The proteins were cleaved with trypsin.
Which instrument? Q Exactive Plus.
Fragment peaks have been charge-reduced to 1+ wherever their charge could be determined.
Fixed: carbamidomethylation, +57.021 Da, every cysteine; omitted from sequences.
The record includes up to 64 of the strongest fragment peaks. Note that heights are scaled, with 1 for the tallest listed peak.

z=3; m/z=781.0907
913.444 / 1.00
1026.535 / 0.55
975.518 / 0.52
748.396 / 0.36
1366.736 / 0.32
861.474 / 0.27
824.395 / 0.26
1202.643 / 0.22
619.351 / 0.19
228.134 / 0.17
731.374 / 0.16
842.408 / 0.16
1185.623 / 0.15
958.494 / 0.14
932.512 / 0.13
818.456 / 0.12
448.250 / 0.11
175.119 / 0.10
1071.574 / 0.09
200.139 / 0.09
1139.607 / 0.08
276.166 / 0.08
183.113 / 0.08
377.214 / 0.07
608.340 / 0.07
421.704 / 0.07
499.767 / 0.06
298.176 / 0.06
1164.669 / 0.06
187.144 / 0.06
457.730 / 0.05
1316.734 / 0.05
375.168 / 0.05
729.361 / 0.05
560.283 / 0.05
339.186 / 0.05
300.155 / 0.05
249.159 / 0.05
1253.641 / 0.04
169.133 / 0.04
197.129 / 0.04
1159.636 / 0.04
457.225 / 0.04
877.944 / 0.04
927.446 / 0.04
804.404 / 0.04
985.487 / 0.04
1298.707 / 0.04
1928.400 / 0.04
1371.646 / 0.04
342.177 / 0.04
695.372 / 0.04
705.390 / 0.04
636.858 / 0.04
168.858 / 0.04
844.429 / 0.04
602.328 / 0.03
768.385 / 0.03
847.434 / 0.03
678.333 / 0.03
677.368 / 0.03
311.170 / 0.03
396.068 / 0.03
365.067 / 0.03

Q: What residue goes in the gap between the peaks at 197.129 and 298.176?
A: The observed gap, 101.047, agrees with the residue mass of threonine (T), 101.048.

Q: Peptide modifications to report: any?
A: Yes, report oxidation on M8 and carbamylation on K17.

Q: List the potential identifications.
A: VPTPNVSM(+15.99)AILNLNLEK(+43.01)ATTR (90%)

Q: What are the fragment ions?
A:
169.13  a2
175.12  y1
197.13  b2
200.14  int(LN-CO)
228.13  int(LN)
276.17  y2
298.18  b3
311.17  int(PNV)
342.18  int(NLN)
377.21  y3
448.25  y4
602.33  y5-NH3
608.34  b6
619.35  y5
677.37  b7-H2O
695.37  b7
731.37  y6-NH3
748.40  y6
824.40  b8-H2O
842.41  b8
861.47  y7
913.44  b9
958.49  y8-NH3
975.52  y8
1026.54  b10
1071.57  y9-NH3
1139.61  b11
1185.62  y10-NH3
1202.64  y10
1298.71  y11-NH3
1366.74  b13

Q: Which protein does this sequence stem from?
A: Glyceraldehyde-3-phosphate dehydrogenase-like protein (gap2, Q02PG5), residues 354 to 374.

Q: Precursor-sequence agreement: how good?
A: Error in ppm: +1.3 (calculated m/z 781.0897).

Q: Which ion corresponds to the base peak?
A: m/z: 913.444 | Ion: b9 | Description: the first 9 residues (VPTPNVSMA), charge 1+

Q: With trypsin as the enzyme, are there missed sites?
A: No.